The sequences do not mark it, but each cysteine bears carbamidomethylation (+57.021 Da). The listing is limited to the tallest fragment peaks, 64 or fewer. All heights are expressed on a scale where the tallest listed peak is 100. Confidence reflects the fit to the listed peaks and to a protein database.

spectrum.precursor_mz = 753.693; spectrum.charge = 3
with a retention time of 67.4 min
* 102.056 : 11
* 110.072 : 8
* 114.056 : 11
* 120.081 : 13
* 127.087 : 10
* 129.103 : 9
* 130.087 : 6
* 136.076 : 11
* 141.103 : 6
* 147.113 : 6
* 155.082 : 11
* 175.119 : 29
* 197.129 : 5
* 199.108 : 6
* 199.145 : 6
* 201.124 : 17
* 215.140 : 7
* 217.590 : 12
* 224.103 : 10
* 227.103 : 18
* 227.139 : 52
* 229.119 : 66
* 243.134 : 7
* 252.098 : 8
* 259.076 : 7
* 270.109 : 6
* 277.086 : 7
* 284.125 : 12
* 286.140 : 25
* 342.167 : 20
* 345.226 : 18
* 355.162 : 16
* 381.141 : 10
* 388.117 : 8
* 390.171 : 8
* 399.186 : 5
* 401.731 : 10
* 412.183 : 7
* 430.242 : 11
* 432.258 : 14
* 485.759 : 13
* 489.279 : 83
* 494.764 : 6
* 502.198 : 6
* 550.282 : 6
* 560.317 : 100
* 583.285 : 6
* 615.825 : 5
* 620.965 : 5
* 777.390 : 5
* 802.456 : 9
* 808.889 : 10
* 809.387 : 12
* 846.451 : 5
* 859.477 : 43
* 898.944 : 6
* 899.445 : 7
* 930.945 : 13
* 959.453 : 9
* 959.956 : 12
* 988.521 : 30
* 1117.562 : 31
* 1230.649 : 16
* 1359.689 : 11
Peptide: [Acetyl]-ALDGPEQM[Oxidation]ELEEGK[GG]AGSGLR
Probability correct: 0.99
Elemental formula: C92H151N27O37S | Matched intensity: 86% | Backbone bonds with an ion: 15 of 19 | Protein match: 26S proteasome regulatory subunit 8 (PSMC5, P62195) | Protein positions: 2-21 | Neutral mass: 2258.057 Da | Order taken from the database: P5-M8, G18-L19
Identified fragments: 102.056 [immonium E] | 114.056 [b1] | 127.087 [int. GP-CO] | 155.082 [int. GP] | 175.119 [y1] | 199.108 [int. PE-CO] | 199.145 [a2] | 201.124 [int. LD-CO] | 215.140 [int. EL-CO] | 227.103 [int. PE] | 227.139 [b2] | 229.119 [int. LD] | 243.134 [int. EL] | 259.076 [int. M[Oxidation]E-H2O] | 270.109 [int. DGP] | 277.086 [int. M[Oxidation]E] | 284.125 [int. GPE] | 286.140 [int. LDG] | 342.167 [b3] | 345.226 [y3] | 355.162 [int. PEQ] | 390.171 [int. M[Oxidation]EL] | 399.186 [b4] | 401.731 [y7^2] | 412.183 [int. GPEQ] | 430.242 [y8^2] | 432.258 [y4] | 485.759 [y9-H2O^2] | 489.279 [y5] | 494.764 [y9^2] | 502.198 [int. PEQM[Oxidation]] | 550.282 [y10-H2O^2] | 560.317 [y6] | 615.825 [y11^2] | 802.456 [y7] | 808.889 [y14-H2O^2] | 809.387 [y14-NH3^2] | 859.477 [y8] | 898.944 [y16-CH4SO^2] | 899.445 [y16-CH4SO^2 M+1] | 930.945 [y16^2] | 959.453 [y17^2] | 959.956 [y17^2 M+1] | 988.521 [y9] | 1117.562 [y10] | 1230.649 [y11] | 1359.689 [y12]

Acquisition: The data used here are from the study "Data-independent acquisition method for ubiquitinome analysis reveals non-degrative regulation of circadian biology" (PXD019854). The sample is from Homo sapiens. The study develops a data-independent acquisition workflow for antibody-enriched diGly (ubiquitin remnant) peptides and applies it to TNF signaling and the circadian ubiquitinome in human cell lines. Sample conditions: strain: U2OS; material: cells; treatment: MG132 (proteasome inhibitor); dose: 10 µM; time: 4 h; medium: DMEM with 10% fetal bovine serum; extract: diGly (K-ε-GG) antibody enrichment; fraction: pool P1. For digestion, trypsin was used. Fragmentation: HCD; instrument: Q Exactive.